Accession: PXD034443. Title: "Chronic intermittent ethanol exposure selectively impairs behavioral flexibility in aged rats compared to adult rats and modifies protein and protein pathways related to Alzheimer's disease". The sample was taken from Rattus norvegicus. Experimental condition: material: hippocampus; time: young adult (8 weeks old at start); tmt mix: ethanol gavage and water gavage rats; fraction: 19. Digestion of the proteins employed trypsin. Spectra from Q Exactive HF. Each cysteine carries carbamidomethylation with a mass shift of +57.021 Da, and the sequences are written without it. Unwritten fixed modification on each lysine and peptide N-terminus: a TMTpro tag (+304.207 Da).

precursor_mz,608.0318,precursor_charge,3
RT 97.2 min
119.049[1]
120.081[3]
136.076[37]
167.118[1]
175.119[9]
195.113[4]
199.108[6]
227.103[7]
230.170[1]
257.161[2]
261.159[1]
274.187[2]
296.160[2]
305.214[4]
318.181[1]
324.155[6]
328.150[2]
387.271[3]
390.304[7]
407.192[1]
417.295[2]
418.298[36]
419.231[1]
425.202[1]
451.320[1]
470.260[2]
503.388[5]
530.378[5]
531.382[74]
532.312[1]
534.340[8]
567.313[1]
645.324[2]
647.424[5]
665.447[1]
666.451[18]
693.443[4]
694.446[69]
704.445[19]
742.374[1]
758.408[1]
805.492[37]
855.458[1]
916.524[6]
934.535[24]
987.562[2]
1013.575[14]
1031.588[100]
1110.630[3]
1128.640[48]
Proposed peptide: LLYPPETGLFLVR [0.99]
Modified residues: only the fixed ones | Theoretical neutral mass: 1821.0725 Da | Mass error: +0.6 ppm | Intensity explained: 95% | Backbone bonds with an ion: 12 of 12 | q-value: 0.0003 | Source protein: Tyrosine-protein kinase CSK (Csk, P32577) | Residues: 95-107 | Species: Rattus norvegicus
Assigned peaks: 175.119 y1 | 274.187 y2 | 387.271 y3 | 534.340 y4 | 647.424 y5 | 704.445 y6 | 805.492 y7 | 934.535 y8 | 1031.588 y9 | 1128.640 y10 | 418.298 b1 | 531.382 b2 | 694.446 b3 | 257.161 y2-NH3 | 916.524 y8-H2O | 1013.575 y9-H2O | 1110.630 y10-H2O | 390.304 a1 | 503.388 a2 | 666.451 a3 | 167.118 internal-PP-CO | 195.113 internal-PP | 199.108 internal-PE-CO | 227.103 internal-PE | 261.159 internal-LF | 318.181 internal-GLF | 324.155 internal-PPE | 328.150 internal-PET | 419.231 internal-TGLF | 425.202 internal-PPET | 645.324 internal-PETGLF | 120.081 Imm-F | 136.076 Imm-Y | 305.214 tag ion